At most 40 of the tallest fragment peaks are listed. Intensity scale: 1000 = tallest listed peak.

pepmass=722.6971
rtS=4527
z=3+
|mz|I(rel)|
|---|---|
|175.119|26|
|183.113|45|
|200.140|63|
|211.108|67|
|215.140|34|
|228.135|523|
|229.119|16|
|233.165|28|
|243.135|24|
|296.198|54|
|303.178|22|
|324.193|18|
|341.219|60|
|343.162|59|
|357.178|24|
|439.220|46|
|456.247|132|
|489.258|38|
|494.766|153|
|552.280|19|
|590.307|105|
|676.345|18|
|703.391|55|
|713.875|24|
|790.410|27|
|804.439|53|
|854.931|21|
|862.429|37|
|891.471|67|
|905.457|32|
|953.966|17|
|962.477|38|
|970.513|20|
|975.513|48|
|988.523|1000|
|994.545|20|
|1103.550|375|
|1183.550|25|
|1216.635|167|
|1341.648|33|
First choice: LENTEDIEEVEQHIQAIR, probable, 90%
Chemical formula: C91H148N26O35
Monoisotopic mass: 2165.0600 Da
Backbone bonds with an ion: 6 of 17
Observed mass: 2165.069 Da
Residues whose order the peaks leave open: L1-E2, D6-V10, E11-I17
Annotated peaks:
175.119	y1
215.140	a2
243.135	b2
357.178	b3
489.258	y8-NH3++
790.410	y13++
854.931	y14++
905.457	y15++
953.966	y16-NH3++
962.477	y16++
994.545	y8
Likely interfering peptide: LNIDPSTITWQR, 2+, precursor 722.39. Ions: b2 228.135, y2 303.178, b3 341.219, b4 456.247, y4 590.307, y5 703.391, y6 804.439, y7 891.471, y8 988.523, y9 1103.550, y10 1216.635

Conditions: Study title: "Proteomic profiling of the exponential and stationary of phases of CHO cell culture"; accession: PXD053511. The sample comes from Cricetulus griseus. Experimental condition: strain: CHO-K1GS (non-antibody producing); material: cell pellet; medium: CD FortiCHO with 4 mM L-glutamine; treatment: cycloheximide before harvest; dose: 100 µg/ml for 5 min; time: 96 h (exponential phase). Peptides were generated by digestion with trypsin. MS/MS on Orbitrap Eclipse, fragmentation by HCD.